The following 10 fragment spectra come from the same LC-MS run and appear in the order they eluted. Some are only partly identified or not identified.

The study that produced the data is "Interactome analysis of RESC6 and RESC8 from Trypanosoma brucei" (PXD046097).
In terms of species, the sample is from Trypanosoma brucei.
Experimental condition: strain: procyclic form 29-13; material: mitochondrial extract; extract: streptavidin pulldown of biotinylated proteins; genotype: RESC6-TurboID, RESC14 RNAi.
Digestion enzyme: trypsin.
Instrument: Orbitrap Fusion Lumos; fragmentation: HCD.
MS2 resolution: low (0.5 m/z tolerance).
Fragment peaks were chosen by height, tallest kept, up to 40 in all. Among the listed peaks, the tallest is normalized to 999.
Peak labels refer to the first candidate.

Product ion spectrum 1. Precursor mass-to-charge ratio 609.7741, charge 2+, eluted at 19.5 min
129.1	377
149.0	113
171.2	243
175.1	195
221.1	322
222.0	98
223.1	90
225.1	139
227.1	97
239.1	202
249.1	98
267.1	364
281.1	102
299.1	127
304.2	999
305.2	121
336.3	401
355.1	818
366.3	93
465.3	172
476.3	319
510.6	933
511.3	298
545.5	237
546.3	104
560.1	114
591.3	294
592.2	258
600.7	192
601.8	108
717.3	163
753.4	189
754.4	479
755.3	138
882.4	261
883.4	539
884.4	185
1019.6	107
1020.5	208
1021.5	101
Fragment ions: y1 +R = 175.1, y2 +E = 304.2, y4 +GD = 476.3, y5 +N(deam) = 591.3, y6 +Y = 754.4, y7 +E = 883.4, y8 +H = 1020.5, y8(2+) = 510.6, b3 +VVH = 336.3, b4 +E = 465.3, a2 = 171.2, precursor-H2O(2+) = 600.7, y6 M+1 = 755.3, y7 M+1 = 884.4, y8 M+1 = 1021.5
Ranked matches:
- VVHEYN(deam)GDER - 98%
Molecular formula: C51H75N15O20 | Theoretical neutral mass: 1217.5313 Da | Share of listed intensity explained: 52%

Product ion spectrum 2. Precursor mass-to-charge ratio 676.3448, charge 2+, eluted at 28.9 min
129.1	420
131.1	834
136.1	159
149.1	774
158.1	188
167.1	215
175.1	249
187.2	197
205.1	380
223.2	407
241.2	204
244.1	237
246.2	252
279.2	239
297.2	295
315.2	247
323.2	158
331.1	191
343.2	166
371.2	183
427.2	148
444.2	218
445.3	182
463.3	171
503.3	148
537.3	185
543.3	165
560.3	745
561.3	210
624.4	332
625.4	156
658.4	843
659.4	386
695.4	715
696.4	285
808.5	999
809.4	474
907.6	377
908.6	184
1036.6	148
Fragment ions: y1 +R = 175.1, y5 = 537.3, y6 +S = 624.4, y7 +A = 695.4, y8 +I = 808.5, y9 +V = 907.6, y10 +E = 1036.6, b3 +LSN = 315.2, b4 +E = 444.2, b5 +V = 543.3, y1-NH3 = 158.1, b3-H2O = 297.2, b4-NH3 = 427.2, y6 M+1 = 625.4, y7 M+1 = 696.4, y8 M+1 = 809.4, y9 M+1 = 908.6
Ranked matches:
- LSNEVIASSSSTR at M+1 - 90%
Molecular formula: C54H95N17O23 | Theoretical neutral mass: 1349.6787 Da | Share of listed intensity explained: 41%

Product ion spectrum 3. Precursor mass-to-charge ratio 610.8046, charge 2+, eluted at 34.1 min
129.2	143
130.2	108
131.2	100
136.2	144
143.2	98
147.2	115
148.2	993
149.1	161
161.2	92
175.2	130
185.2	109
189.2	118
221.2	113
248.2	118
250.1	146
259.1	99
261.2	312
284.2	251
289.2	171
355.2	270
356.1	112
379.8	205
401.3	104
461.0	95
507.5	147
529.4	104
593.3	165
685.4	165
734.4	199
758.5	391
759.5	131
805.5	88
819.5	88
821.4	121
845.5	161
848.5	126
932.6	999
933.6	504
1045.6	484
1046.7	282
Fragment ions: y1 +R = 175.2, y3 +PE = 401.3, y4 +Q = 529.4, y6 +GV = 685.4, y7 +Y = 848.5, b2 +EE = 259.1, b7 = 819.5, b9 +PE = 1045.6, Imm-Y = 136.2, b9 M+1 = 1046.7
Ranked matches:
- EELYGVQPER at M+1 - 75%

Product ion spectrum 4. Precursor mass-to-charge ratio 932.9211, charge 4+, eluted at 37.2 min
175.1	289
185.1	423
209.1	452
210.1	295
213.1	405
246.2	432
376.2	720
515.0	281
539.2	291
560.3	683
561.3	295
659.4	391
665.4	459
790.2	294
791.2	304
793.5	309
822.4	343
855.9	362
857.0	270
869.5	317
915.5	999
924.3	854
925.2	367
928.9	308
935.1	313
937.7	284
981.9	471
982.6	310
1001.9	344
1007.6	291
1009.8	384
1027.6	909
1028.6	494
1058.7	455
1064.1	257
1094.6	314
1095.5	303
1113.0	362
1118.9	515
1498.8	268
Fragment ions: y1 +R = 175.1, y5 = 665.4, y6 +Q = 793.5, y8 +PH = 1027.6, y14(2+) = 855.9, y15(2+) +Y = 937.7, y16(2+) +Q = 1001.9, y25(3+) = 1064.1, b2 +DP = 213.1, b3 +Y = 376.2, b4 +Y = 539.2, y4-H2O = 560.3, a2 = 185.1, y19-H2O(3+) or y13-H2O(2+) = 790.2, b15(2+) or y24(3+) = 1009.8, y4-H2O M+1 = 561.3, y8 M+1 = 1028.6
Ranked matches:
- DPYYYNQFHNQQQQYNQQANQPHQSQQFR at M+1 - 80%

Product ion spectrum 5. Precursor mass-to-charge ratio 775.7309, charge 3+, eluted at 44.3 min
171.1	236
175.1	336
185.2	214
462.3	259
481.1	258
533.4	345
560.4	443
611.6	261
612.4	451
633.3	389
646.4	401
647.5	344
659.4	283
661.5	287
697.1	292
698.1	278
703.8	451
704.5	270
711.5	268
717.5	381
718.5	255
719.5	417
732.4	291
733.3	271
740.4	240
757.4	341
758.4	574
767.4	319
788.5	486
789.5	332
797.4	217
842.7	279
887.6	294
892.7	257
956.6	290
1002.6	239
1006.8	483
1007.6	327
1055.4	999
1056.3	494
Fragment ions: y1 +R = 175.1, y4 +SAE = 462.3, y5 +A = 533.4, y6 +L = 646.4, y7 +A = 717.5, y8 +A = 788.5, y9 +V = 887.6, y10 +D = 1002.6, y16(2+) = 842.7, y19(2+) +TQV = 1006.8, y20(2+) +P = 1055.4, y20(3+) = 703.8, b8 = 797.4, b14(2+) = 719.5, b17(3+) +VAA = 560.4
Ranked matches:
- SGAPTQVRPGHSFDVAALASAER at M+1 - 98%
Molecular formula: C99H158N32O33 | Theoretical neutral mass: 2323.1669 Da | Share of listed intensity explained: 44%

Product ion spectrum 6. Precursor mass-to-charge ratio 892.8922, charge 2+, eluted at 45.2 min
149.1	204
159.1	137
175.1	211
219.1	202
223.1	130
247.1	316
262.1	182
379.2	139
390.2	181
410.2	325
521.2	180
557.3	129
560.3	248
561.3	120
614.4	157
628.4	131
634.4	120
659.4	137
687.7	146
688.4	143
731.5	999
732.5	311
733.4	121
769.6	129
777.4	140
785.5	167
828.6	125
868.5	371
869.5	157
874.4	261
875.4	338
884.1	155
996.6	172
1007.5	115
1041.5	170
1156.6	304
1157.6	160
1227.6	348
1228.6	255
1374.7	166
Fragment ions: y1 +R = 175.1, y2 +S = 262.1, y3 +Q = 390.2, y4 +M = 521.2, y5 +L = 634.4, y6 +P = 731.5, y7 +H = 868.5, y8 +Q = 996.6, y9 +C(cam) = 1156.6, y10 +A = 1227.6, y10(2+) = 614.4, y11 +F = 1374.7, y12(2+) +Y = 769.6, b2 +DM = 247.1, b3 +Y = 410.2, b4 +F = 557.3, b5 +A = 628.4, a2 = 219.1, y6 M+1 = 732.5, y7 M+1 = 869.5, y9 M+1 = 1157.6, y10 M+1 = 1228.6
Ranked matches:
- DMYFAC(cam)QHPLMQSR at M+1 - 99%
Molecular formula: C76H114N22O22S3 | Theoretical neutral mass: 1782.7640 Da | Share of listed intensity explained: 65%

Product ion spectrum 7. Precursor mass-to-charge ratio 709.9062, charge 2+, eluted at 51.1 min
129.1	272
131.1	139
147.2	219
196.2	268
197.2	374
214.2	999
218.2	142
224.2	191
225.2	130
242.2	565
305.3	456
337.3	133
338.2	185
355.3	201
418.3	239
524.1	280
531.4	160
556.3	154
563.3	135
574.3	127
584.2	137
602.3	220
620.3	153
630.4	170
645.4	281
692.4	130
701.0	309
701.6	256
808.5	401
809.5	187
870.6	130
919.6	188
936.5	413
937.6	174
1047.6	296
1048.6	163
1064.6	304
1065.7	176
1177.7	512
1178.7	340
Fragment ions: y1 +K = 147.2, y2 +A = 218.2, y3 +S = 305.3, y4 +L = 418.3, y5 +L = 531.4, y6 +N = 645.4, y7 +Y = 808.5, y8 +Q = 936.5, y9 +Q = 1064.6, y10 +L = 1177.7, b2 +QI = 242.2, b3 +L = 355.3, y1-H2O = 129.1, y8-NH3 = 919.6, y9-NH3 = 1047.6, b2-H2O = 224.2, b3-H2O = 337.3, b3-NH3 = 338.2, b7-H2O = 870.6, a2 = 214.2, precursor-H2O(2+) = 701.0, y7 M+1 = 809.5, y8 M+1 = 937.6, y9-NH3 M+1 = 1048.6, y9 M+1 = 1065.7, y10 M+1 = 1178.7
Ranked matches:
- QILQQYNLLSAK - 99%
Molecular formula: C64H107N17O19 | Theoretical neutral mass: 1417.7929 Da | Share of listed intensity explained: 74%

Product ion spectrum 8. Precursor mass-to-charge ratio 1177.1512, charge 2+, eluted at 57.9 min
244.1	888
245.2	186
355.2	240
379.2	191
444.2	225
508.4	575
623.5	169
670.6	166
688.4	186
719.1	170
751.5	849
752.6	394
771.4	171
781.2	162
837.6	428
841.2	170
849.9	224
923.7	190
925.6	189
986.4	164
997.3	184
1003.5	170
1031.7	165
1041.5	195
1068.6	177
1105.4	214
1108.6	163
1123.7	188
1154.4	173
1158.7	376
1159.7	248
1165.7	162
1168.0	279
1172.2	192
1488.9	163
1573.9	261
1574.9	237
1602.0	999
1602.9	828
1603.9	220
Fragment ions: y2 +PK = 244.1, y4 +AE = 444.2, y7 +PPI = 751.5, y14(2+) = 781.2, y15(2+) +L = 837.6, b9 = 1003.5, b12(2+) +RDT = 688.4, b13 +L = 1488.9, b14 +L = 1602.0, b15(2+) +P = 849.9, y3-H2O = 355.2, b9-NH3 = 986.4, a14 = 1573.9, precursor-H2O(2+) = 1168.0, y7 M+1 = 752.6, b14 M+1 = 1602.9
Ranked matches:
- LTSYVDLPNRDTLLPPIAEPK at M+1 - 99%
Molecular formula: C107H174N26O33 | Theoretical neutral mass: 2351.2737 Da | Share of listed intensity explained: 56%

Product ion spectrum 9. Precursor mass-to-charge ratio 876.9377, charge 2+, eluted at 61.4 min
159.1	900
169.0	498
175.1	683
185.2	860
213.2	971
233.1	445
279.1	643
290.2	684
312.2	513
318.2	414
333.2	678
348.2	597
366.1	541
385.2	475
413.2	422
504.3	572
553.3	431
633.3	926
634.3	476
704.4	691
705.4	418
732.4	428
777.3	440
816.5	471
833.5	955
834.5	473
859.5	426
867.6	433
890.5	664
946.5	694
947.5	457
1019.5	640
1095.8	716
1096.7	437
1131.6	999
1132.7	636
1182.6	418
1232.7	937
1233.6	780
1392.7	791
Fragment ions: y1 +R = 175.1, y2 +D = 290.2, y4 +VD = 504.3, y6 +SI = 704.4, y7 +E = 833.5, y8 +I = 946.5, y10 +GQ = 1131.6, y11 +T = 1232.7, y12 +C(cam) = 1392.7, b2 +VL = 213.2, a2 = 185.2, precursor-H2O(2+) = 867.6, y7 M+1 = 834.5, y8 M+1 = 947.5, y10 M+1 = 1132.7, y11 M+1 = 1233.6
Ranked matches:
- VLFC(cam)TGQIESIVDDR at M+1 - 99%
Molecular formula: C75H122N20O26S | Theoretical neutral mass: 1750.8560 Da | Share of listed intensity explained: 47%

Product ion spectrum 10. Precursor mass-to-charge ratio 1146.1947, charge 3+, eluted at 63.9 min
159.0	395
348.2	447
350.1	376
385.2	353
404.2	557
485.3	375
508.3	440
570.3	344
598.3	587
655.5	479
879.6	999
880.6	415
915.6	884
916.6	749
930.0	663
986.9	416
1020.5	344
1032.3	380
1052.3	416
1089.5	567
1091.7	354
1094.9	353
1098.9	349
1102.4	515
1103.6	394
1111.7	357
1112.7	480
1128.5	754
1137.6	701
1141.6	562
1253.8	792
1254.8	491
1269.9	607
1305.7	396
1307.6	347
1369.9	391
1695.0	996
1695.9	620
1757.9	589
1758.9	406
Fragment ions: y3 +PC(cam)K = 404.2, y9 = 1032.3, y10 +G = 1089.5, y12 +TD = 1305.7, y16 = 1757.9, y16(2+) = 879.6, y17(2+) +T = 930.0, y18(2+) +L = 986.9, y20(2+) +SF = 1103.6, y29(3+) = 1091.7, b3 +YEG = 350.1, Imm-W = 159.0, y16 M+1 = 1758.9
Ranked matches:
- YEGWYSISDESFLTPQNITDGVDKDGNPC(cam)K at M+1 - 85%
Molecular formula: C150H219N37O54S | Theoretical neutral mass: 3434.5249 Da | Share of listed intensity explained: 31%